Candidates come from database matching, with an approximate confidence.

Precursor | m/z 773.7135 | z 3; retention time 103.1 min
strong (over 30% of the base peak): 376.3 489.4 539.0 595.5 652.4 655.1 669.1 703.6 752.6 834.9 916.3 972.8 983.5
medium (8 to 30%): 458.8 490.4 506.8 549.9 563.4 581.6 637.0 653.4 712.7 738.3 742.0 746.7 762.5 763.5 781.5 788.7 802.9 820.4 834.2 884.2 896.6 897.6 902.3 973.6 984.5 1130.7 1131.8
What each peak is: [(376.3, "y_1"), (458.8, "b_5(2+)"), (489.4, "y_2"), (490.4, "y_2+i"), (539.0, "b_6(2+)"), (595.5, "b_7(2+)"), (652.4, "y_3"), (653.4, "y_3+i"), (669.1, "b_8(2+)"), (703.6, "b_9-H2O(2+)"), (712.7, "b_9(2+)"), (781.5, "y_4"), (834.9, "b_11(2+)"), (896.6, "y_5"), (897.6, "y_5+i"), (916.3, "b_12(2+) or b_5"), (972.8, "b_13(2+)"), (983.5, "y_6"), (984.5, "y_6+i"), (1130.7, "y_7")]
Call: (tmt)-LC(cam)M(ox)HEC(cam)LFSDEYLK(tmt) (99%)
Modified residues: a TMT 6/10/11-plex tag on the N-terminus, carbamidomethylation on C2, oxidation on M3, carbamidomethylation on C6 and a TMT 6/10/11-plex tag on K14; Matched intensity: 66%; Backbone bonds with an ion: 9 of 13; Order not shown by the fragments: L1-E5

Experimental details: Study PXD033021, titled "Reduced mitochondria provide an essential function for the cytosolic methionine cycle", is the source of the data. Origin (species): Paratrimastix pyriformis. Sample details: material: cells; tmt channels: differential centrifugation subcellular fractions (LOPIT). Proteolysis was carried out with trypsin. Data were collected with CID fragmentation on Orbitrap Fusion. Low-resolution MS/MS; allow 0.5 m/z on fragment masses.